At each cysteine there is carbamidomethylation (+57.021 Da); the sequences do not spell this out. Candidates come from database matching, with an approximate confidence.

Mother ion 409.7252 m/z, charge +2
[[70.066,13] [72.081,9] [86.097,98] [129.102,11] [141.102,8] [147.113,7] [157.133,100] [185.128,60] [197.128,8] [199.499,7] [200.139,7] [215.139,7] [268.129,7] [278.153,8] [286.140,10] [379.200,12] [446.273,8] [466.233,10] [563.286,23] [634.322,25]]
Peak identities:
147.113	y1
278.153	y2
379.200	y3
466.233	y4
563.286	y5
634.322	y6
185.128	b2
129.102	y1-H2O
157.133	a2
268.129	internal PST-H2O
286.140	internal PST
70.066	imm. P
86.097	imm. L/I
Proposed peptide: ALAPSTMK 99%
Modifications: none; Chemical formula: C35H63N9O11S; Matched intensity: 88%; Bond coverage: 6 of 7; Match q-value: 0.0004; Neutral mass: 817.436 Da

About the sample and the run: Species sampled: Homo sapiens. Conditions of this sample: material: neutrophil extracellular trap proteins (nuclease-released); treatment: PMA (phorbol 12-myristate 13-acetate); dose: 50 nM; time: 4 h stimulation; medium: RPMI 1640 with 2% human AB serum. Proteolysis was carried out with trypsin. Which instrument? Q Exactive.